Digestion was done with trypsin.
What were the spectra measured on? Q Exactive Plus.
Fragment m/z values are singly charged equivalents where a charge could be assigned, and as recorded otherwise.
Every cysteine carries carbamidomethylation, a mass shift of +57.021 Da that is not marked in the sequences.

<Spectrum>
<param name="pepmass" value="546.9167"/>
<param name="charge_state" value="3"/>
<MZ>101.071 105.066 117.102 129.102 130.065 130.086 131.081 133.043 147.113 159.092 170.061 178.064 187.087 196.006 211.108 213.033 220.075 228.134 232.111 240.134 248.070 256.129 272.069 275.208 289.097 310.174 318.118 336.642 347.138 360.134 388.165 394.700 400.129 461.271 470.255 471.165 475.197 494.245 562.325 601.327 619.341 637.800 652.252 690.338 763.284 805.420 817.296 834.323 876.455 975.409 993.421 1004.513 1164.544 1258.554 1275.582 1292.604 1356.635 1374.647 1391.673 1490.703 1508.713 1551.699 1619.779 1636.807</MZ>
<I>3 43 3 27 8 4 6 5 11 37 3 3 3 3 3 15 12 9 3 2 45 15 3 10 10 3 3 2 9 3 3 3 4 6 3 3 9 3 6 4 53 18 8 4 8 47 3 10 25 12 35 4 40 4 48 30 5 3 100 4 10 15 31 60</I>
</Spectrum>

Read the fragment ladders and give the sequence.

The 3+ precursor ion, m/z 546.9167, has neutral mass 1637.728 Da.

Series: y; read from: C-terminus; start: water plus a proton (19.018):
y1 147.113: +128.095 = K
y2 275.208: +128.095 = K
y 461.271: +186.063 = possibly W, or A + D, or E + G (order not shown)
y 562.325: +101.054 = T
y 619.341: +57.016 = G
y 805.420: +186.079 = W
y 876.455: +71.035 = A
y 1004.513: +128.058 = Q
y 1164.544: +160.031 = C(+57.02)
y 1292.604: +128.060 = Q
y 1391.673: +99.069 = V
y 1551.699: +160.026 = C(+57.02)
Step from the final y ion to the whole peptide (MH+): 87.04 = S

Take a proton (1.007) as the start and read the b series from the N-terminus:
b2 248.070: +247.063 = possibly C(+57.02) + S (order not shown)
b3 347.138: +99.068 = V
b4 475.197: +128.059 = Q
b6 763.284: +288.087 = possibly C(+57.02) + Q (order not shown)
b7 834.323: +71.039 = A

These steps get as far as SCVQCQAWGT(186.063 Da)KK, leaving the gaps open.

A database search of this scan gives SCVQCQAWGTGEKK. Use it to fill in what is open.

186.063: GE, 186.064 by calculation
Total: 1637.729 Da calculated, 1637.728 Da from the precursor.

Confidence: confident
Assignments: 147.113 -> y1, 275.208 -> y2, 461.271 -> y4, 562.325 -> y5, 619.341 -> y6, 310.174 -> y6^2, 805.420 -> y7, 876.455 -> y8, 1004.513 -> y9, 1164.544 -> y10, 1292.604 -> y11, 1391.673 -> y12, 1551.699 -> y13, 248.070 -> b2, 347.138 -> b3, 475.197 -> b4, 763.284 -> b6, 834.323 -> b7, 129.102 -> y1-H2O, 130.086 -> y1-NH3, 601.327 -> y6-H2O, 394.700 -> y7-NH3^2, 494.245 -> y9-NH3^2, 1275.582 -> y11-NH3, 637.800 -> y11-H2O^2, 1374.647 -> y12-NH3, 817.296 -> b7-NH3, 220.075 -> a2, 228.134 -> int. VQ, 289.097 -> int. QC, 360.134 -> int. CQA, 388.165 -> int. CVQ, 101.071 -> imm Q, 133.043 -> imm C(cam), 159.092 -> imm W